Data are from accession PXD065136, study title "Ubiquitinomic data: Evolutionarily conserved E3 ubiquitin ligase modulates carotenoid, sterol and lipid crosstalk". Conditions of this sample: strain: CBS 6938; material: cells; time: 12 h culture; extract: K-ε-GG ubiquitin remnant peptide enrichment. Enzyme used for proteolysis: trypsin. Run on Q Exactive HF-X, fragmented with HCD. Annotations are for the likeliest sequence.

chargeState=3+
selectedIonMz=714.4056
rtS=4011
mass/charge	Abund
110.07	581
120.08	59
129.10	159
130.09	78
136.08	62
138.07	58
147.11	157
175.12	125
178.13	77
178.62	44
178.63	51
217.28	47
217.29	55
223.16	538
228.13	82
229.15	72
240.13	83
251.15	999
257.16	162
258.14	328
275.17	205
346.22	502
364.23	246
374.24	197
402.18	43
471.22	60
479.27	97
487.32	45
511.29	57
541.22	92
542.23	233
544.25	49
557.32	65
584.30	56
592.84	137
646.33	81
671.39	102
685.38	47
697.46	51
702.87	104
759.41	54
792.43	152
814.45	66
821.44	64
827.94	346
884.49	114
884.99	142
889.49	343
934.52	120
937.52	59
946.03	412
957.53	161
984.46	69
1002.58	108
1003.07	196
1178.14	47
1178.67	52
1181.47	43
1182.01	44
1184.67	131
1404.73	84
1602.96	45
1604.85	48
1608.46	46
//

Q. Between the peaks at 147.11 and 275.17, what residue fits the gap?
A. The step is 128.06; glutamine (Q) has residue mass 128.06 and matches it.

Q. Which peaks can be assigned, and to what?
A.
- imm H, 110.07
- y1-H2O, 129.10
- y1-NH3, 130.09
- y1, 147.11
- a2, 223.16
- internal VQ, 228.13
- b2, 251.15
- y2-H2O, 257.16
- y2-NH3, 258.14
- y2, 275.17
- b3-H2O, 346.22
- b3, 364.23
- y3, 374.24
- internal PSSQA, 471.22
- y9(2+), 479.27
- y4, 487.32
- b9(2+), 557.32
- internal PSSQAI, 584.30
- b10(2+), 592.84
- b14(2+), 792.43
- b15(2+), 827.94
- b16(2+), 884.49
- b16(2+) M+1, 884.99
- y16(2+), 889.49
- y17-NH3(2+), 937.52
- y17(2+), 946.03
- y9, 957.53
- y18(2+), 1002.58
- y18(2+) M+1, 1003.07
- b10, 1184.67

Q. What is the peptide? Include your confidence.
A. HLLPNRPVWAPSSQAIVQK (firm)

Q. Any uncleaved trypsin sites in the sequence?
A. Missed cleavages: none.